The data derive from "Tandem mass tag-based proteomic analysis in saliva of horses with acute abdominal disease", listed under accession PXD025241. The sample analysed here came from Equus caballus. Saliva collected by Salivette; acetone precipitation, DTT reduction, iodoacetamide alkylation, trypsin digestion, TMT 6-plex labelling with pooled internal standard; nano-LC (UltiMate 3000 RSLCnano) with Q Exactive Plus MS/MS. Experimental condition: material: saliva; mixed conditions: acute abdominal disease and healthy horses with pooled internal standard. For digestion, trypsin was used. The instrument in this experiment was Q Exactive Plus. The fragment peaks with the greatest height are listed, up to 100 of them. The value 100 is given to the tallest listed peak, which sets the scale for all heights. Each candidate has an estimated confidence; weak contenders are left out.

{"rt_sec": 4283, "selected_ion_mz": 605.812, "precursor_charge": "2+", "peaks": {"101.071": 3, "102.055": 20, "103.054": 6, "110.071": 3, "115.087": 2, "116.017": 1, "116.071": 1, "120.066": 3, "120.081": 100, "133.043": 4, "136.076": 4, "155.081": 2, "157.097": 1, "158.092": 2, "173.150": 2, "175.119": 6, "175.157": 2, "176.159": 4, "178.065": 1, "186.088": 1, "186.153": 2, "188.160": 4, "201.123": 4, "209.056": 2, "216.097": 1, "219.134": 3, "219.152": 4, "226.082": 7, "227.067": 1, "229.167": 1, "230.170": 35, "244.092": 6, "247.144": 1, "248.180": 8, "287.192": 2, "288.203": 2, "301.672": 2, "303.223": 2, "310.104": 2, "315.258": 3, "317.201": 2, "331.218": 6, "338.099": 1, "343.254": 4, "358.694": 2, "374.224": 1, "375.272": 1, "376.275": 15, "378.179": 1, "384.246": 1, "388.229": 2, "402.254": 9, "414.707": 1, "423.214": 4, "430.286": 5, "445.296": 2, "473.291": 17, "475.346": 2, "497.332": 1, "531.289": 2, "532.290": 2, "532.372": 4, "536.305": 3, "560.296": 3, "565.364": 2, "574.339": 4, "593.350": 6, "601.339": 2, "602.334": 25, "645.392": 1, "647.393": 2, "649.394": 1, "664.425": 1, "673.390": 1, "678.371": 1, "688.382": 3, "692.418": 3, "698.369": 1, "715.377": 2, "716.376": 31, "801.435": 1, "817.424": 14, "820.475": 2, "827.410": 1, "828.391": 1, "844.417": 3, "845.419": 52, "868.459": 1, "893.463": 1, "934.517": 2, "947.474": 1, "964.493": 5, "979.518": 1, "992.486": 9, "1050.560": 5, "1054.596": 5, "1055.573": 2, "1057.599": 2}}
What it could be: {"[+229.1629]-TAAENEFVT": 0.99}
Formula: C50[13C]4H84N11[15N]O19; Cleavages seen: 8 of 8; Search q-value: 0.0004
Identified fragments: 120.081 Imm-F, 845.419 b(6), 230.170 whole tag, 716.376 b(5), 602.334 b(4), 102.055 y(1)-H2O, 473.291 b(3), 817.424 a(6), 402.254 b(2), 992.486 b(7), 226.082 internal-EN-H2O, 244.092 internal-EN, 331.218 b(1), 964.493 a(7), 574.339 a(4), 201.123 y(2)-H2O, 219.134 y(2), 120.066 y(1), 688.382 a(5), 445.296 a(3), 303.223 a(1), 247.144 internal-FV, 828.391 b(6)-NH3, 698.369 b(5)-H2O, 827.410 b(6)-H2O, 384.246 b(2)-H2O, 216.097 internal-EN-CO